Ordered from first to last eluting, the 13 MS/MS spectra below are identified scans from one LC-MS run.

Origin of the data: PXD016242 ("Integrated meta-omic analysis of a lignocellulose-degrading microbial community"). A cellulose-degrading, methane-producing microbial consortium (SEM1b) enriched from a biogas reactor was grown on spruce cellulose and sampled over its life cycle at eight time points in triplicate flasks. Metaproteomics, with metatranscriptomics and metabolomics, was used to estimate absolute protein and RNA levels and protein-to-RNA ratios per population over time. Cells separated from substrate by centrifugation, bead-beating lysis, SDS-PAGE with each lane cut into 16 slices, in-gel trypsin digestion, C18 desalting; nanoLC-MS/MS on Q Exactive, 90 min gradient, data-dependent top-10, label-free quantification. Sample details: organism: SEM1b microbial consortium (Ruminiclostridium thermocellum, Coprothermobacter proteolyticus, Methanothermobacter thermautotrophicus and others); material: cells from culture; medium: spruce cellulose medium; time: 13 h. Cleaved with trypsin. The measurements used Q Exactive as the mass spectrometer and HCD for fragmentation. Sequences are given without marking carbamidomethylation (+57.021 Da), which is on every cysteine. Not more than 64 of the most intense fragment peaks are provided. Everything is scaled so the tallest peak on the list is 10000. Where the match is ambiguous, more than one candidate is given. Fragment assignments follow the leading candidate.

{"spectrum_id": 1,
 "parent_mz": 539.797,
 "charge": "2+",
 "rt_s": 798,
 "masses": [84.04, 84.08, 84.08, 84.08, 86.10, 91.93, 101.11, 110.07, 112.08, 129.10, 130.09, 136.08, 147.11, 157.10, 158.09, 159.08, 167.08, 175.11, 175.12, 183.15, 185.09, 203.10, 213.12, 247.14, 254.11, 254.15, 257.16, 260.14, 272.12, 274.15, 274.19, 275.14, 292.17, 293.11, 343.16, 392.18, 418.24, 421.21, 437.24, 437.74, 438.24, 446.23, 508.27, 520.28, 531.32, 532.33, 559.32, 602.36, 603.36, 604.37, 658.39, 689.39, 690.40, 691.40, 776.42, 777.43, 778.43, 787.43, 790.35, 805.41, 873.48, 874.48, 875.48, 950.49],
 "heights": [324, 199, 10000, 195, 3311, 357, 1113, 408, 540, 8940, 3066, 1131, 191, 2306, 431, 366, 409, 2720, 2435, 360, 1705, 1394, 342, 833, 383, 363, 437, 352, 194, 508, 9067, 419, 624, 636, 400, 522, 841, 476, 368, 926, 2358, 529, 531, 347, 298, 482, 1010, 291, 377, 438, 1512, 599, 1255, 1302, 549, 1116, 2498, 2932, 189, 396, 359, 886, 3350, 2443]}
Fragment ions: 175.12 y1 +R, 274.19 y2 +V, 446.23 y4 +GD, 559.32 y5 +I, 658.39 y6 +V, 787.43 y7 +E, 950.49 y8 +Y, 292.17 b2 +KY, 421.21 b3 +E, 520.28 b4 +V, 805.41 b7 +IGD, 158.09 y1-17, 257.16 y2-17, 274.15 b2-18, 275.14 b2-17, 101.11 a1, 272.12 int GDV, 392.18 int YEV, 84.04 immonium E-18, 84.08 immonium K-17, 86.10 immonium L/I, 136.08 immonium Y
Likeliest peptide: KYEVIGDVR
Probability correct: 0.99
Not ruled out: none
Looks chimeric with: TTPSSALGSVR, charge 2, m/z 538.29; its peaks: 203.10 b2, 418.24 y4, 531.32 y5, 602.36 y6, 689.39 y7, 776.42 y8, 873.48 y9

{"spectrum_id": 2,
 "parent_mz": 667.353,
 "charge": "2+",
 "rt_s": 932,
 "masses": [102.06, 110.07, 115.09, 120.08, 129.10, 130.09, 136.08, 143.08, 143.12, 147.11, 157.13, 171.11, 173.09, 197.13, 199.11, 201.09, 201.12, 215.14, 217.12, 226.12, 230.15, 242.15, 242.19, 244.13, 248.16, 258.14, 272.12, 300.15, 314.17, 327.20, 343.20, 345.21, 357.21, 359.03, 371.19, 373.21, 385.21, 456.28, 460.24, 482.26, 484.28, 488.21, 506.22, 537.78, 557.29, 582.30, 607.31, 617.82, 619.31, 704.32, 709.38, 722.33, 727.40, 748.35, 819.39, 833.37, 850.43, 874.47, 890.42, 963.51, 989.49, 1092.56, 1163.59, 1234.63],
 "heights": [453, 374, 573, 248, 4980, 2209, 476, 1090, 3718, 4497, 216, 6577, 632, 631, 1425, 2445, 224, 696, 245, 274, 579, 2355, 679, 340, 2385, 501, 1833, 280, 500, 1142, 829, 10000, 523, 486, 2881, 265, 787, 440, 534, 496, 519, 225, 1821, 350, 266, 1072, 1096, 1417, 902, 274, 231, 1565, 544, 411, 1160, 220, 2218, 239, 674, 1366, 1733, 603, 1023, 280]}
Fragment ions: 147.11 y1 +K, 248.16 y2 +T, 345.21 y3 +P, 460.24 y4 +D, 607.31 y5 +F, 722.33 y6 +D, 850.43 y7 +K, 963.51 y8 +I, 482.26 y8^2, 1092.56 y9 +E, 1163.59 y10 +A, 582.30 y10^2, 1234.63 y11 +A, 617.82 y11^2, 171.11 b2 +VA, 242.15 b3 +A, 371.19 b4 +E, 484.28 b5 +I, 727.40 b7 +KD, 874.47 b8 +F, 989.49 b9 +D, 129.10 y1-18, 130.09 y1-17, 230.15 y2-18, 327.20 y3-18, 704.32 y6-18, 537.78 y9-18^2, 709.38 b7-18, 143.12 a2, 343.20 a4, 456.28 a5, 115.09 int AA-28, 143.08 int AA, 173.09 int AE-28, 199.11 int PT, 201.09 int AE, 242.19 int IK, 244.13 int KD, 272.12 int AAE, 314.17 int AEI, 357.21 int IKD, 385.21 int AAEI, 506.22 int KDFD, 102.06 immonium E, 120.08 immonium F
Likeliest peptide: VAAEIKDFDPTK
Probability correct: 0.99
Not ruled out: none

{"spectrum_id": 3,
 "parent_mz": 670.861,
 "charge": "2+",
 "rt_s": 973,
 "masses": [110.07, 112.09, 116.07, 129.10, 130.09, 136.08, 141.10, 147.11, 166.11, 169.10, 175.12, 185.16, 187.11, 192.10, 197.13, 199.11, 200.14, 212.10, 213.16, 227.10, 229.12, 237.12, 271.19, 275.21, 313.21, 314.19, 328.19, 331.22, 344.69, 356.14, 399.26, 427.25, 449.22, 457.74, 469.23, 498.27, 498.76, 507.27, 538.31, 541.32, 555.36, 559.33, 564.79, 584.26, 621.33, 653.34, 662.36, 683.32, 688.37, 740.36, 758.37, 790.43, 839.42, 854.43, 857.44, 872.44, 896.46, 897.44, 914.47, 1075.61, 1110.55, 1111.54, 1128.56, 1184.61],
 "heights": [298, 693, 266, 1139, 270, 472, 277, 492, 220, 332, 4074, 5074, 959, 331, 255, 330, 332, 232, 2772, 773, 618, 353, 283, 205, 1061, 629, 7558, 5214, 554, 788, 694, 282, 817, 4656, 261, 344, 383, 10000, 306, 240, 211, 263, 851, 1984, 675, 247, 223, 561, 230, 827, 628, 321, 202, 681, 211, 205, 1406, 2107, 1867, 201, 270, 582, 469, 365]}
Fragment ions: 175.12 y1 +R, 331.22 y2 +R, 559.33 y4 +ID, 688.37 y5 +E, 344.69 y5^2, 914.47 y7 +PE, 457.74 y7^2, 507.27 y8^2 +V, 1128.56 y9 +D, 564.79 y9^2, 621.33 y10^2 +I, 213.16 b2 +VI, 328.19 b3 +D, 427.25 b4 +V, 313.21 y2-18, 314.19 y2-17, 541.32 y4-18, 896.46 y7-18, 897.44 y7-17, 449.22 y7-17^2, 498.27 y8-18^2, 498.76 y8-17^2, 1110.55 y9-18, 1111.54 y9-17, 185.16 a2, 399.26 a4, 197.13 int VP, 199.11 int PE-28, 227.10 int PE, 229.12 int ID, 356.14 int PEE, 469.23 int PEEI, 584.26 int PEEID, 740.36 int PEEIDR, 112.09 immonium R-17
Likeliest peptide: VIDVPEEIDRR
Probability correct: 0.99
Not ruled out: none

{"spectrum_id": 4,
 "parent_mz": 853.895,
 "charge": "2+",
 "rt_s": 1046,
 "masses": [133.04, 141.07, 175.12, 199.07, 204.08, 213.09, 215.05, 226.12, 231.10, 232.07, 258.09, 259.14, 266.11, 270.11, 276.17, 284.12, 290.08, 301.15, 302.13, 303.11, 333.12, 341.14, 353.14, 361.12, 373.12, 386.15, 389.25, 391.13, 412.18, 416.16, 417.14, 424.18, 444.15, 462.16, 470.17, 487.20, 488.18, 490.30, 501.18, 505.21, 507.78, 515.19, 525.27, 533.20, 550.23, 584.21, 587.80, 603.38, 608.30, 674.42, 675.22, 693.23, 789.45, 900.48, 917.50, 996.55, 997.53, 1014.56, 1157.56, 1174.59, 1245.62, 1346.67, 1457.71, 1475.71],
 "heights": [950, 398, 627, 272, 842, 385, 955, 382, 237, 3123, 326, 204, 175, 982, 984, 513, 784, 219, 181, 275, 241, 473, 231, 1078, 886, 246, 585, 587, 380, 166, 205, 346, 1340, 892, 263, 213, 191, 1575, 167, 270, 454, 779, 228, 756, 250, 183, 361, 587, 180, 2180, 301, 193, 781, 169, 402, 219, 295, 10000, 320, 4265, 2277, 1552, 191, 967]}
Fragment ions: 175.12 y1 +R, 276.17 y2 +T, 389.25 y3 +I, 490.30 y4 +T, 603.38 y5 +I, 674.42 y6 +A, 789.45 y7 +D, 917.50 y8 +Q, 1014.56 y9 +P, 507.78 y9^2, 1174.59 y10 +C, 587.80 y10^2, 1245.62 y11 +A, 1346.67 y12 +T, 1475.71 y13 +E, 232.07 b2 +AC, 361.12 b3 +E, 462.16 b4 +T, 533.20 b5 +A, 693.23 b6 +C, 259.14 y2-17, 900.48 y8-17, 996.55 y9-18, 997.53 y9-17, 1157.56 y10-17, 1457.71 y13-18, 444.15 b4-18, 515.19 b5-18, 675.22 b6-18, 204.08 a2, 333.12 a3, 505.21 a5, 213.09 int ET-18, 226.12 int PQ, 231.10 int ET, 258.09 int CP, 284.12 int ETA-18, 290.08 int CE, 302.13 int ETA, 341.14 int PQD, 373.12 int CET-18, 386.15 int CPQ, 391.13 int CET, 412.18 int PQDA, 501.18 int CPQD, 525.27 int PQDAI, 133.04 immonium C(cam)
Likeliest peptide: ACETACPQDAITITR
Probability correct: 0.99
Not ruled out: none

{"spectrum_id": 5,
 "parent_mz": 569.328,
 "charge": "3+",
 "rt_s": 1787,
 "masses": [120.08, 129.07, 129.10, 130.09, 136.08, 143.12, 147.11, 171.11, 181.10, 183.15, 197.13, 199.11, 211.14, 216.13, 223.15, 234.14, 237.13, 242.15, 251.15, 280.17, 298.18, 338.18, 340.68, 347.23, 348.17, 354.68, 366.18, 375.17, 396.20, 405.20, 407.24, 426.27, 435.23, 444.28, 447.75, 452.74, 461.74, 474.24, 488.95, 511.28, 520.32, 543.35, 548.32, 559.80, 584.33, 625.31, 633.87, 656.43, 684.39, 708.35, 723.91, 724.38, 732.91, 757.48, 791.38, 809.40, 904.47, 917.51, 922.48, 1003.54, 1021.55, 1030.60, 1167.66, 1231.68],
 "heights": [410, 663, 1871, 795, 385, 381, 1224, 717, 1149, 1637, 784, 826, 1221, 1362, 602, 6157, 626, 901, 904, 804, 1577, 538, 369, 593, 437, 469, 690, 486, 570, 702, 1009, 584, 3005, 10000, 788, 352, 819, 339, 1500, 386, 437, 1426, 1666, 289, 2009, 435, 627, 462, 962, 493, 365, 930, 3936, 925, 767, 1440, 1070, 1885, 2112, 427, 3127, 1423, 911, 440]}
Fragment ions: 147.11 y1 +K, 234.14 y2 +S, 347.23 y3 +I, 444.28 y4 +P, 543.35 y5 +V, 656.43 y6 +I, 757.48 y7 +T, 917.51 y8 +C, 1030.60 y9 +I, 1167.66 y10 +H, 584.33 y10^2, 633.87 y11^2 +V, 684.39 y12^2 +T, 732.91 y13^2 +P, 488.95 y13^3, 129.07 b2 +AG, 242.15 b3 +L, 129.10 y1-18, 130.09 y1-17, 216.13 y2-18, 426.27 y4-18, 723.91 y13-18^2, 143.12 int GL-28, 171.11 int GL, 181.10 int PT-18, 183.15 int LP-28, 197.13 int VP, 199.11 int PT, 211.14 int LP, 223.15 int HI-28, 237.13 int VH, 251.15 int HI, 280.17 int PTV-18, 298.18 int PTV, 338.18 int TVH, 375.17 int ICT, 435.23 int PTVH, 474.24 int CTIV, 548.32 int PTVHI, 708.35 int PTVHIC
Likeliest peptide: AGLPTVHICTIVPISK
Probability correct: 0.99
Not ruled out: none

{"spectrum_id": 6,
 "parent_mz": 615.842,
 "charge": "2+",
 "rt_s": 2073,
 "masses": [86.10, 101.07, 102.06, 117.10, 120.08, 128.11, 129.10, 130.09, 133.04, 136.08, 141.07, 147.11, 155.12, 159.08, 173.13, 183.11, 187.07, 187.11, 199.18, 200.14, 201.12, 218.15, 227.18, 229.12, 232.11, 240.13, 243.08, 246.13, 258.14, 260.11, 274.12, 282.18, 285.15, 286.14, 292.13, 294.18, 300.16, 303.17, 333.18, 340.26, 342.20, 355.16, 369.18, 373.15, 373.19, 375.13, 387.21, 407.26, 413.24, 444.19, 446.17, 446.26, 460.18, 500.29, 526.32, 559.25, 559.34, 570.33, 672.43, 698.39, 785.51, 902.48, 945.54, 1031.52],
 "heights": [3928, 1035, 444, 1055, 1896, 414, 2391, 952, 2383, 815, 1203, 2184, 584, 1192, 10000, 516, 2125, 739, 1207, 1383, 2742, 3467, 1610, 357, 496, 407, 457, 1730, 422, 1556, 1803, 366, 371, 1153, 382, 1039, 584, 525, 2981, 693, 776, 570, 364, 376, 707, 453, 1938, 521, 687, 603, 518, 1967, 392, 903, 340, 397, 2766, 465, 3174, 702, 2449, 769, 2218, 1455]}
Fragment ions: 147.11 y1 +K, 218.15 y2 +A, 333.18 y3 +D, 446.26 y4 +I, 559.34 y5 +L, 672.43 y6 +I, 785.51 y7 +L, 945.54 y8 +C, 187.07 b2 +AD, 286.14 b3 +V, 446.17 b4 +C, 559.25 b5 +L, 129.10 y1-18, 130.09 y1-17, 200.14 y2-18, 201.12 y2-17, 159.08 a2, 258.14 a3, 199.18 int LI-28, 227.18 int LI, 229.12 int ID, 232.11 int VC-28, 246.13 int CL-28, 260.11 int VC, 274.12 int CL, 300.16 int IDA, 340.26 int LIL, 342.20 int LID, 373.19 int VCL, 375.13 int DVC, 387.21 int CLI, 413.24 int LIDA, 500.29 int CLIL, 86.10 immonium L/I, 133.04 immonium C(cam)
Likeliest peptide: ADVCLILIDAK
Probability correct: 0.99
Not ruled out: none

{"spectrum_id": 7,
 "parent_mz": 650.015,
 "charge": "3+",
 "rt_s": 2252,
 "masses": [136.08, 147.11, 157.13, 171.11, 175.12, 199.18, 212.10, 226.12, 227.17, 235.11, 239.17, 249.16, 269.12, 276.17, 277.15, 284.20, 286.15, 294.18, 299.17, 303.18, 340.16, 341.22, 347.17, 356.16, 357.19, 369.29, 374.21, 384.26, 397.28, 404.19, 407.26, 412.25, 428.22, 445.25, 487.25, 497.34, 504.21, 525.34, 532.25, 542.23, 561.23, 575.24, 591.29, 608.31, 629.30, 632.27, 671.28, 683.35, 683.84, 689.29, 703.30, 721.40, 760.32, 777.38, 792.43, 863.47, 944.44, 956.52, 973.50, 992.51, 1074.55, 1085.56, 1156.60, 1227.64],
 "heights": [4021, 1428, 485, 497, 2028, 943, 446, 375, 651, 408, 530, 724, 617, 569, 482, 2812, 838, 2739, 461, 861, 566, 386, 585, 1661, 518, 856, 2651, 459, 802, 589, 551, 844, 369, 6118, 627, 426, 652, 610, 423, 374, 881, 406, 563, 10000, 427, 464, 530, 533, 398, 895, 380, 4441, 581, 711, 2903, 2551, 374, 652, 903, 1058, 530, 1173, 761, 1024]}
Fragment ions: 175.12 y1 +R, 303.18 y2 +Q, 374.21 y3 +A, 445.25 y4 +A, 608.31 y5 +Y, 721.40 y6 +L, 792.43 y7 +A, 863.47 y8 +A, 992.51 y9 +E, 683.84 y13^2, 171.11 b2 +LG, 284.20 b3 +I, 397.28 b4 +I, 525.34 b6 +GA, 956.52 b11, 1085.56 b12 +E, 1156.60 b13 +A, 1227.64 b14 +A, 286.15 y2-17, 357.19 y3-17, 428.22 y4-17, 591.29 y5-17, 369.29 a4, 497.34 a6, 199.18 int II-28, 212.10 int GPG, 226.12 int AGP, 227.17 int II, 235.11 int YA, 249.16 int LY-28, 269.12 int GPGG, 277.15 int LY, 299.17 int IGAG, 341.22 int GIIG, 504.21 int PGGYE, 575.24 int PGGYEA, 136.08 immonium Y
Likeliest peptide: LGIIGAGPGGYEAALYAAQR
Probability correct: 0.99
Not ruled out: none

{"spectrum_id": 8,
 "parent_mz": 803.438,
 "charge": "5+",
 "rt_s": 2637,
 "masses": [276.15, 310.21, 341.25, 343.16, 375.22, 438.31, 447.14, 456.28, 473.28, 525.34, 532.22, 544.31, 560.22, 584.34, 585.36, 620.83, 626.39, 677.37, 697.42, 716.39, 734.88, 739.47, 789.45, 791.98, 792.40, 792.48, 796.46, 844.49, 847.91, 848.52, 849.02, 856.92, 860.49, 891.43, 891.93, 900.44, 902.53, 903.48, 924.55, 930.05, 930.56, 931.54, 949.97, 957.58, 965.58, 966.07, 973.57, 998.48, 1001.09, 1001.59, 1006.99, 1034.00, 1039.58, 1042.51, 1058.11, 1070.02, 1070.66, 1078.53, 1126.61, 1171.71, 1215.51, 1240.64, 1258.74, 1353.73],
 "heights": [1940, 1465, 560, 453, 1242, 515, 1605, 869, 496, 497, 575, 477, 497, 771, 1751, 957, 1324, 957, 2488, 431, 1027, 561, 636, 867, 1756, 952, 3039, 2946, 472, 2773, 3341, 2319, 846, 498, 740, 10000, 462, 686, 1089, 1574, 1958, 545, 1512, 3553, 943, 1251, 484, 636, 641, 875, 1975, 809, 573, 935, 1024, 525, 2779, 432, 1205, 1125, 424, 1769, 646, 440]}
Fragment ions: 276.15 y2 +EK, 375.22 y3 +V, 585.36 y5 +PL, 796.46 y7 +PN, 924.55 y8 +K, 1039.58 y9 +D, 1126.61 y10 +S, 1240.64 y11 +N, 620.83 y11^2, 1353.73 y12 +I, 677.37 y12^2, 734.88 y13^2 +D, 792.40 y14^2 +D, 856.92 y15^2 +E, 900.44 y16^2 +S, 949.97 y17^2 +V, 1006.99 y18^2 +N, 1042.51 y19^2 +A, 341.25 b3 +KIV, 456.28 b4 +D, 584.34 b5 +Q, 697.42 b6 +L, 844.49 b7 +F, 957.58 b8 +L, 1070.66 b9 +L, 1171.71 b10 +T, 1258.74 b11 +S, 791.98 b14^2 +KPV, 848.52 b15^2 +L, 930.05 b16^2 +Y, 965.58 b17^2 +A, 1001.09 b18^2 +A, 1058.11 b19^2 +N, 847.91 y15-18^2, 891.43 y16-18^2, 891.93 y16-17^2, 998.48 y18-17^2, 1034.00 y19-17^2, 310.21 int PVL, 343.16 int VDQ, 438.31 int KPVL, 447.14 int SEDD, 473.28 int PVLY, 544.31 int PVLYA, 792.48 b14^2 iso1, 849.02 b15^2 iso1, 930.56 b16^2 iso1, 966.07 b17^2 iso1, 1001.59 b18^2 iso1
Likeliest peptide: KIVDQLFLLTSKPVLYAANVSEDDINSDKPNPLVEK
Probability correct: 0.99
Not ruled out: none

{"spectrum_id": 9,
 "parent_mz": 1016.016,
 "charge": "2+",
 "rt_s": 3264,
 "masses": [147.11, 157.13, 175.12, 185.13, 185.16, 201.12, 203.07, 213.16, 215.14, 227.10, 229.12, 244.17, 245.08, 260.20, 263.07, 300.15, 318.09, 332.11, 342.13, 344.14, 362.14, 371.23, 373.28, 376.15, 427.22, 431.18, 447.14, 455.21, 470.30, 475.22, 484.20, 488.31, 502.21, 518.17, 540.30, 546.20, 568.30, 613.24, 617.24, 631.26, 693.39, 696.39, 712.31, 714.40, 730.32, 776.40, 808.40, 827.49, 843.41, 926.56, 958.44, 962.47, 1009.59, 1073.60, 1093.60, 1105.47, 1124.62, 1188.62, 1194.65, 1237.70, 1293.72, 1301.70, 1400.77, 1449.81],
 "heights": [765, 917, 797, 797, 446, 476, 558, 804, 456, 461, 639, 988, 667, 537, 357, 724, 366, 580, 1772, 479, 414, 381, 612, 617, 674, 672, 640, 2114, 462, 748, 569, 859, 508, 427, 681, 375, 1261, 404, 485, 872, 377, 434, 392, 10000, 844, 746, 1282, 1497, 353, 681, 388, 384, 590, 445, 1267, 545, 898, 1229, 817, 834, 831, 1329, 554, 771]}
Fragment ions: 147.11 y1 +K, 260.20 y2 +L, 373.28 y3 +L, 488.31 y4 +D, 714.40 y6 +PE, 827.49 y7 +I, 926.56 y8 +V, 1073.60 y9 +M(ox), 1188.62 y10 +D, 1301.70 y11 +L, 1400.77 y12 +V, 185.13 b2 +AL, 300.15 b3 +D, 502.21 b5 +SD, 631.26 b6 +E, 730.32 b7 +V, 843.41 b8 +L, 958.44 b9 +D, 1105.47 b10 +M(ox), 470.30 y4-18, 696.39 y6-18, 1009.59 y9-64, 1124.62 y10-64, 1237.70 y11-64, 484.20 b5-18, 613.24 b6-18, 712.31 b7-18, 157.13 a2, 201.12 int LD-28, 203.07 int DS, 227.10 int PE, 229.12 int LD, 245.08 int DE, 263.07 int DM(ox), 318.09 int DSD, 332.11 int SDE, 342.13 int PED, 344.14 int DEV, 362.14 int DM(ox)V, 376.15 int LDM(ox), 431.18 int LDSD, 447.14 int DSDE, 455.21 int IPED, 475.22 int VLDM(ox), 568.30 int PEDLL
Likeliest peptide: ALDSDEVLDM(ox)VIPEDLLK
Probability correct: 0.99
Not ruled out: none
Looks chimeric with: IVITGVGVVTPFGVGLQTFK, charge 2, m/z 1016.60; its peaks: 213.16 b2, 693.39 y6, 1093.60 y10, 1194.65 y11, 1293.72 y12, 1449.81 y14

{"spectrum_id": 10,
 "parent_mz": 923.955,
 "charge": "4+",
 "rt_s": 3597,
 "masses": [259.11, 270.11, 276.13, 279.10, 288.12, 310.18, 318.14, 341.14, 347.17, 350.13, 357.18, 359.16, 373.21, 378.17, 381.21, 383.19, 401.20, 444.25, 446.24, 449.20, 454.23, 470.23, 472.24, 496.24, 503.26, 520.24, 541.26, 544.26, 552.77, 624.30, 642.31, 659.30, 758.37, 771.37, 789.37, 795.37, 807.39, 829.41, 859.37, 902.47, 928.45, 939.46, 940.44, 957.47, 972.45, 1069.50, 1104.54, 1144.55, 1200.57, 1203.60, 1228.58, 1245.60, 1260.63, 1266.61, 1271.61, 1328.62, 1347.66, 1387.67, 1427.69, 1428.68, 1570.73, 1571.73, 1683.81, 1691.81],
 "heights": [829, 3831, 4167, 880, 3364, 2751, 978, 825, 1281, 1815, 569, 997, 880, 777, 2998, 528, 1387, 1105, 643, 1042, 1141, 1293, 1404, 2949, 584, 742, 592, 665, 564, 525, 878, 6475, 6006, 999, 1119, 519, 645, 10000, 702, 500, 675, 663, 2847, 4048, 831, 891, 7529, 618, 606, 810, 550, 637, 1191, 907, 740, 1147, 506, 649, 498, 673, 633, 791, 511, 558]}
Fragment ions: 310.18 y2 +YK, 381.21 y3 +A, 496.24 y4 +D, 659.30 y5 +Y, 758.37 y6 +V, 829.41 y7 +A, 957.47 y8 +Q, 1104.54 y9 +F, 552.77 y9^2, 1203.60 y10 +V, 1260.63 y11 +G, 288.12 b3 +GTE, 401.20 b4 +I, 472.24 b5 +A, 807.39 b8 +STF, 1245.60 b26^2, 939.46 y8-18, 940.44 y8-17, 470.23 y8-18^2, 544.26 y9-17^2, 270.11 b3-18, 383.19 b4-18, 454.23 b5-18, 541.26 b6-18, 642.31 b7-18, 789.37 b8-18, 902.47 b9-18, 373.21 a4, 444.25 a5, 276.13 int FQ, 279.10 int YD, 347.17 int FQA, 350.13 int YDA, 357.18 int GADI, 378.17 int VYD, 446.24 int VFQA, 449.20 int AVYD, 503.26 int FLNQ
Likeliest peptide: GTEIASTFLNQGADIIYHASGASGAGVFQAVYDAYK
Probability correct: 0.90
Not ruled out: none

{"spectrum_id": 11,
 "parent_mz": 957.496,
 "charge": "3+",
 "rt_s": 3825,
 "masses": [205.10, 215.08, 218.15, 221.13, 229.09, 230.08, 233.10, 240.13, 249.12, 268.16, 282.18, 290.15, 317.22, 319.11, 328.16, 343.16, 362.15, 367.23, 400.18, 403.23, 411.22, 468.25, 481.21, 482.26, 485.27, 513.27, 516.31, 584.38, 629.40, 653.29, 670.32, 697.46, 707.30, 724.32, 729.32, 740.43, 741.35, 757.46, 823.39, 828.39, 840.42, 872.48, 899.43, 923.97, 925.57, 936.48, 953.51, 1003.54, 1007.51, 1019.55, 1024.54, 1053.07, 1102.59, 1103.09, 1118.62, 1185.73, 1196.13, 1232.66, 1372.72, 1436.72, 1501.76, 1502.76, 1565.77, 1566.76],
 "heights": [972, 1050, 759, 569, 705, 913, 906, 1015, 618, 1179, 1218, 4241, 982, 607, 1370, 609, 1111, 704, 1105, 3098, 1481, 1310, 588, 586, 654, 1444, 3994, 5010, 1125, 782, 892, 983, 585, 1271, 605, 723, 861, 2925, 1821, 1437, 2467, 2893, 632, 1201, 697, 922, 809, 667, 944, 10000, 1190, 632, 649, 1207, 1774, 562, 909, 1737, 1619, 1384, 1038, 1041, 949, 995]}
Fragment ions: 218.15 y2 +AK, 317.22 y3 +V, 584.38 y6 +PGI, 697.46 y7 +I, 925.57 y9 +EV, 1185.73 y11 +FL, 1102.59 y20^2, 233.10 b2 +MT, 481.21 b4 +FT, 215.08 b2-18, 362.15 b3-18, 205.10 a2, 1103.09 y20^2 iso1
Likeliest peptide: MTFTWTTTDEEVDKFLEVIPGIVAK
Probability correct: 0.90
Not ruled out: none

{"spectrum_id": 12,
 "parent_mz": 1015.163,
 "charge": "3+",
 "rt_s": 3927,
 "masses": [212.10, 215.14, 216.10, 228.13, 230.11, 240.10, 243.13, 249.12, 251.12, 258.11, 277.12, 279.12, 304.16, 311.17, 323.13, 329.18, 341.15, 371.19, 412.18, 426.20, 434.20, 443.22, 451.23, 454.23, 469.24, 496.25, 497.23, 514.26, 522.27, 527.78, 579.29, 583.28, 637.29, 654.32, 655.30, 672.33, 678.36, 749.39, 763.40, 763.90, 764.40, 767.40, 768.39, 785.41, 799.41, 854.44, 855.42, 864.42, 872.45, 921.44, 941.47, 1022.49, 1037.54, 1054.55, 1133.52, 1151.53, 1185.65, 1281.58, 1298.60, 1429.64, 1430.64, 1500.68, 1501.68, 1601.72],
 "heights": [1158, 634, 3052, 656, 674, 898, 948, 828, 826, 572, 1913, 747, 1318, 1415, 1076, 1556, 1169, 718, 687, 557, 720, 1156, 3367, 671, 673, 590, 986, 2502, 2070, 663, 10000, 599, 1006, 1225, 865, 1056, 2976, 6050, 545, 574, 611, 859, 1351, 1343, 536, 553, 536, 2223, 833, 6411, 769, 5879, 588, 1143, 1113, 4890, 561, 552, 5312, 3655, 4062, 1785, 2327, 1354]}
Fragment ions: 304.16 y2 +ER, 451.23 y3 +F, 522.27 y4 +A, 579.29 y5 +G, 678.36 y6 +V, 749.39 y7 +A, 864.42 y8 +D, 921.44 y9 +G, 1022.49 y10 +T, 1151.53 y11 +E, 1298.60 y12 +F, 1429.64 y13 +M, 1500.68 y14 +A, 1601.72 y15 +T, 216.10 b2 +NT, 329.18 b3 +L, 443.22 b4 +N, 514.26 b5 +A, 672.33 b7 +SA, 785.41 b8 +L, 872.45 b9 +S, 1185.65 b12 +SIL, 434.20 y3-17, 1133.52 y11-18, 1281.58 y12-17, 311.17 b3-18, 426.20 b4-17, 496.25 b5-18, 497.23 b5-17, 583.28 b6-18, 654.32 b7-18, 655.30 b7-17, 767.40 b8-18, 768.39 b8-17, 854.44 b9-18, 855.42 b9-17, 941.47 b10-18, 1054.55 b11-18, 212.10 int QT-18, 215.14 int TL, 228.13 int LN, 230.11 int QT, 240.10 int EQ-18, 243.13 int LE, 249.12 int FE-28, 251.12 int MF-28, 258.11 int EQ, 277.12 int FE, 279.12 int MF, 371.19 int LEQ, 1430.64 y13 iso1, 1501.68 y14 iso1
Likeliest peptide: NTLNASALSSILEQTAMFETGDAVGAFER
Probability correct: 0.99
Not ruled out: none

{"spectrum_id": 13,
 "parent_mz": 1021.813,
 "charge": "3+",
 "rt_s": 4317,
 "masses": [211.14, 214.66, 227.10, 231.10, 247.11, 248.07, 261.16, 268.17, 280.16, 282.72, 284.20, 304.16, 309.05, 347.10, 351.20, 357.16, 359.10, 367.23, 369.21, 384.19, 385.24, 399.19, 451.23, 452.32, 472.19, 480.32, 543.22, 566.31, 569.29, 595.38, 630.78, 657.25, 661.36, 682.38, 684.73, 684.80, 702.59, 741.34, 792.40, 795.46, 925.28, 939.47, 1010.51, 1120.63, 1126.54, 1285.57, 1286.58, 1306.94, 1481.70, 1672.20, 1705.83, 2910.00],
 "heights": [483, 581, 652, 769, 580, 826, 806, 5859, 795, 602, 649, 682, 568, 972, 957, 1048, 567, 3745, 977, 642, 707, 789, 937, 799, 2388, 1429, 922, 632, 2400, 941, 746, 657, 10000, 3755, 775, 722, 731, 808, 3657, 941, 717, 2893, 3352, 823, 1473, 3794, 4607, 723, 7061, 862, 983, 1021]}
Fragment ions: 304.16 y2 +ER, 451.23 y3 +F, 661.36 y5 +PI, 792.40 y6 +M, 939.47 y7 +F, 1010.51 y8 +A, 1285.57 y10 +CD, 1481.70 y12 +PV, 741.34 y12^2, 682.38 b7, 795.46 b8 +L, 211.14 int IP, 231.10 int TE, 248.07 int SC, 261.16 int LF, 268.17 int PVA, 284.20 int AVL, 347.10 int CDA, 357.16 int CPV, 367.23 int PVAV, 472.19 int PVCD, 480.32 int PVAVL, 543.22 int PVCDA, 1286.58 y10 iso1
Likeliest peptide: SDIPVAVLFYTESCPVCDAFMPIFER
Probability correct: 0.90
Not ruled out: none